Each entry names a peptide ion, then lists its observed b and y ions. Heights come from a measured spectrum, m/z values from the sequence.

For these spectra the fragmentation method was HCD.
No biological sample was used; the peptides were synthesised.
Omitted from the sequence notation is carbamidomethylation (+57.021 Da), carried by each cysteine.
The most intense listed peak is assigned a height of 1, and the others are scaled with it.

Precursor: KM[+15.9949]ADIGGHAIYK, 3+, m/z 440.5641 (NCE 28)
```
449.216|1.000 = b9^2
413.697|0.629 = b8^2
429.745|0.599 = y8^2
745.399|0.592 = y7
462.202|0.537 = b4
494.297|0.450 = y4
505.758|0.427 = b10^2
310.176|0.407 = y2
147.113|0.367 = y1
373.203|0.278 = y7^2
316.182|0.274 = y5^2
522.777|0.248 = y10^2
596.295|0.236 = y11^2
689.329|0.213 = b7
688.378|0.163 = y6
423.260|0.161 = y3
344.692|0.133 = y6^2
631.356|0.116 = y5
587.290|0.115 = b11^2
973.510|0.093 = y9
858.483|0.092 = y8
487.259|0.077 = y9^2
575.286|0.057 = b5
276.138|0.042 = b2
632.307|0.025 = b6
897.425|0.022 = b9
1044.547|0.021 = y10
347.175|0.018 = b3
231.604|0.016 = b4^2
826.388|0.013 = b8
1010.509|0.009 = b10
```

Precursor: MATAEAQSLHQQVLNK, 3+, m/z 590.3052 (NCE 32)
```
783.915|1.000 = y14^2
203.085|0.932 = b2
697.873|0.825 = y12^2
261.156|0.825 = y2
633.352|0.805 = y11^2
733.392|0.734 = y13^2
819.434|0.524 = y15^2
374.240|0.465 = y3
866.484|0.457 = y7
147.113|0.379 = y1
1066.600|0.298 = y9
304.133|0.291 = b3
729.425|0.270 = y6
597.833|0.177 = y10^2
533.804|0.172 = y9^2
601.367|0.164 = y5
473.308|0.158 = y4
979.568|0.141 = y8
433.746|0.124 = y7^2
1194.659|0.123 = y10
1265.696|0.116 = y11
490.288|0.045 = y8^2
1394.739|0.034 = y12
375.170|0.023 = b4
504.212|0.020 = b5
584.774|0.017 = b11^2
1465.776|0.015 = y13
811.901|0.012 = b15^2
```

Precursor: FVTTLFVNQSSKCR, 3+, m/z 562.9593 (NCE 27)
```
720.867|1.000 = y12^2
562.324|0.338 = b5
619.819|0.187 = y10^2
670.343|0.170 = y11^2
247.144|0.159 = b2
879.410|0.089 = y7
770.401|0.066 = y13^2
489.743|0.053 = y8^2
978.479|0.042 = y8
175.119|0.038 = y1
463.245|0.036 = y3
440.209|0.031 = y7^2
637.309|0.029 = y5
1125.547|0.023 = y9
550.277|0.022 = y4
348.192|0.022 = b3
335.150|0.015 = y2
765.367|0.014 = y6
```

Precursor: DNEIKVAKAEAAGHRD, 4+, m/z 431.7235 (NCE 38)
```
484.226|1.000 = y4
626.300|0.795 = y6
555.263|0.766 = y5
826.380|0.679 = y8
755.343|0.457 = y7
134.045|0.447 = y1
513.260|0.344 = y10^2
477.741|0.295 = y9^2
230.077|0.290 = b2
290.146|0.284 = y2
626.841|0.284 = y12^2
427.205|0.267 = y3
242.617|0.244 = y4^2
278.135|0.214 = y5^2
313.654|0.206 = y6^2
413.694|0.192 = y8^2
214.106|0.190 = y3^2
359.120|0.140 = b3
378.175|0.116 = y7^2
562.794|0.115 = y11^2
1025.512|0.113 = y10
375.532|0.100 = y11^3
954.475|0.093 = y9
```

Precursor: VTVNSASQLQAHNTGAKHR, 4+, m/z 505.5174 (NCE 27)
```
724.379|1.000 = y13^2
803.414|0.731 = y15^2
201.123|0.685 = b2
759.898|0.665 = y14^2
860.435|0.655 = y16^2
573.959|0.575 = y16^3
606.982|0.555 = y17^3
535.945|0.541 = y15^3
560.292|0.513 = y10^2
496.263|0.430 = y9^2
616.834|0.421 = y11^2
483.255|0.371 = y13^3
501.267|0.309 = b5
680.863|0.174 = y12^2
460.744|0.173 = y8^2
640.665|0.158 = y18^3
175.119|0.143 = y1
506.934|0.126 = y14^3
411.558|0.081 = y11^3
312.178|0.068 = y2
```